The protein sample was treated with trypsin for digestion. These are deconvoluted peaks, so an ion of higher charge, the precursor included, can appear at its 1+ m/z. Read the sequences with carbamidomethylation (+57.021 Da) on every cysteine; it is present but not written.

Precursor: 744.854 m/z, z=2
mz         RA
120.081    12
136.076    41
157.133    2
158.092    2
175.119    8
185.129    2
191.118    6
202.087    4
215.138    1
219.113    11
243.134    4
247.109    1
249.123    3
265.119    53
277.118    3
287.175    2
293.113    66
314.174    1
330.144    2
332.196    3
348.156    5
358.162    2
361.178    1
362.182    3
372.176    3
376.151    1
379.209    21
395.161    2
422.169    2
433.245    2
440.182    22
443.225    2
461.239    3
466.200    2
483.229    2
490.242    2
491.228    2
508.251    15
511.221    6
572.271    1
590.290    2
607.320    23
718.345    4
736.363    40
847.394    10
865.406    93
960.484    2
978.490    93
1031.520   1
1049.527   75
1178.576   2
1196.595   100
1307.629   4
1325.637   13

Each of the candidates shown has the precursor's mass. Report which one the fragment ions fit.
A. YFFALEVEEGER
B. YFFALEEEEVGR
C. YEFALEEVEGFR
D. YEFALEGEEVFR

Answer: C
How many b and y ions does each candidate match? 7 for A, 6 for B, 13 for C and 10 for D.

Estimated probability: 0.99
Annotated peaks: 120.081 imm. F; 136.076 imm. Y; 157.133 int. AL-CO; 158.092 y(1)-NH3; 175.119 y(1); 185.129 int. AL; 191.118 int. FA-CO; 215.138 int. LE-CO; 219.113 int. FA; 243.134 int. LE; 249.123 int. EF-CO; 265.119 a(2); 277.118 int. EF; 293.113 b(2); 314.174 int. ALE; 330.144 int. EFA-H2O; 332.196 int. FAL; 348.156 int. EFA; 358.162 int. EEV; 362.182 y(3)-NH3; 372.176 int. LEE; 379.209 y(3); 422.169 b(3)-H2O; 440.182 b(3); 461.239 int. EFAL; 490.242 y(4)-H2O; 491.228 y(4)-NH3; 508.251 y(4); 511.221 b(4); 590.290 y(5)-NH3; 607.320 y(5); 736.363 y(6); 847.394 y(7)-H2O; 865.406 y(7); 960.484 y(8)-H2O; 978.490 y(8); 1031.520 y(9)-H2O; 1049.527 y(9); 1178.576 y(10)-H2O; 1196.595 y(10); 1307.629 y(11)-H2O; 1325.637 y(11)